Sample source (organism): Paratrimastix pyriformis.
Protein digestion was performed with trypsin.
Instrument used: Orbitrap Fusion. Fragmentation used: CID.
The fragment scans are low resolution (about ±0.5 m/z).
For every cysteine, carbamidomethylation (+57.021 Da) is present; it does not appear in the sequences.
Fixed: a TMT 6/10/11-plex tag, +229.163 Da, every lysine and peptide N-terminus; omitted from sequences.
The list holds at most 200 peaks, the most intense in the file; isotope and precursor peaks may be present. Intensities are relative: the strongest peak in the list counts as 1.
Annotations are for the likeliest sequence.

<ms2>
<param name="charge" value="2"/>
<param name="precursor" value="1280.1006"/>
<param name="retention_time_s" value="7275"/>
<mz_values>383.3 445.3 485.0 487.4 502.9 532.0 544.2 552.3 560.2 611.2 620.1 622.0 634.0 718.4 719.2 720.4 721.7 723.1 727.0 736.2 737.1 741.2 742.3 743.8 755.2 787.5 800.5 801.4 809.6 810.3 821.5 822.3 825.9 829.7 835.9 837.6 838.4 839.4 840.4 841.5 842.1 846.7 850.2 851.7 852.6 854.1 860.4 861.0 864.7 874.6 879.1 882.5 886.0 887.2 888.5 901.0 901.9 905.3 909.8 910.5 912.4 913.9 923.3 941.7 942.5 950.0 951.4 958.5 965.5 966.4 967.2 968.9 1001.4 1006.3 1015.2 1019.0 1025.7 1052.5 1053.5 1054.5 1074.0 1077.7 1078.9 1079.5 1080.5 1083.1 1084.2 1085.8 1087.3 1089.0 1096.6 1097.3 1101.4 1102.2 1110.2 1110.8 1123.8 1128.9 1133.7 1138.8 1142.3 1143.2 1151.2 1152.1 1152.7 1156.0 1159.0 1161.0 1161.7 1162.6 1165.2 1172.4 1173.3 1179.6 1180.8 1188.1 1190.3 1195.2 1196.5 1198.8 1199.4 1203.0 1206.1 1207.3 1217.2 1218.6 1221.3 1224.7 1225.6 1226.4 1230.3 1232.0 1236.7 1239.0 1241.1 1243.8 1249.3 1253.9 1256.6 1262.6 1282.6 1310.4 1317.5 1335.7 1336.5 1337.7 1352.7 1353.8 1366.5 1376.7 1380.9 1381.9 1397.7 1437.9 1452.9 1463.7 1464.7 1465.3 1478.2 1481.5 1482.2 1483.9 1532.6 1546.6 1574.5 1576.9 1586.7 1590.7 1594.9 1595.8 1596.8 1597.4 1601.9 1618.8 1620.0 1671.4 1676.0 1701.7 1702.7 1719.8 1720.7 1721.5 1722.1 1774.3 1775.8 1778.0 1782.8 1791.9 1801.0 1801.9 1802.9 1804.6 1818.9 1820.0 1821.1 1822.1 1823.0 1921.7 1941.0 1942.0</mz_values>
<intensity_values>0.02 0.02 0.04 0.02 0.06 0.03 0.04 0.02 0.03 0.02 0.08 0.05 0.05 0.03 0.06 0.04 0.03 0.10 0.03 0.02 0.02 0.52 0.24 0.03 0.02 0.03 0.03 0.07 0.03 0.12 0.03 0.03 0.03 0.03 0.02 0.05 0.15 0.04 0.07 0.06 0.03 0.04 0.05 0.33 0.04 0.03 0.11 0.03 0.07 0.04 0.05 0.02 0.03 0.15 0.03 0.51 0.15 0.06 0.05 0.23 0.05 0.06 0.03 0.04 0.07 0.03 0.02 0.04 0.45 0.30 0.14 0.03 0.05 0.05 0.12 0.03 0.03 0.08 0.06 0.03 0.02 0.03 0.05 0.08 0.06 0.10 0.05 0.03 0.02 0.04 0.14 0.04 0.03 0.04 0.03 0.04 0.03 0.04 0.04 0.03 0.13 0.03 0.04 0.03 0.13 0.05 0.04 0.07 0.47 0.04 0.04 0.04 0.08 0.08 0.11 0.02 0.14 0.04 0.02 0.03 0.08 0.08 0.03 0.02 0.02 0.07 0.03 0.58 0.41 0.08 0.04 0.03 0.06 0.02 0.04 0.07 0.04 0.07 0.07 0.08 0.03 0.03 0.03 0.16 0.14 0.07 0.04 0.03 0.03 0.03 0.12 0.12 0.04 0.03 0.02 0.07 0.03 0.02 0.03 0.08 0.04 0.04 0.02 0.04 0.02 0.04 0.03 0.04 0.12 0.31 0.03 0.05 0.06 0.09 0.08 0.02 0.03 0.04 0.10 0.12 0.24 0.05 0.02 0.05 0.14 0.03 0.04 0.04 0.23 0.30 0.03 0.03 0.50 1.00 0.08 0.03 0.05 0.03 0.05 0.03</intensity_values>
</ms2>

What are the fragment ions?
y6 741.2 | y7 +V 840.4 | y10 +THT 1179.6 | y12 +GV 1335.7 | y15 +SGD 1594.9 | b7 965.5 | b8 +S 1052.5 | b10 +GD 1224.7 | b14 1618.8 | b15 +T 1719.8 | b15^2+ 860.4 | b16 +V 1818.9 | b18^2+ +PI 1015.2 | b19^2+ +Y 1096.6 | b13-H2O 1463.7 | b16-H2O 1801.0 | a10 1196.5 | y6 iso1 742.3 | b7 iso1 966.4 | b8 iso1 1053.5 | b10 iso1 1225.6 | y12 iso1 1336.5 | b13-H2O iso1 1464.7 | b14 iso1 1620.0

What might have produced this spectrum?
TTGMVMDSGDGVTHTVPIYEGY 99%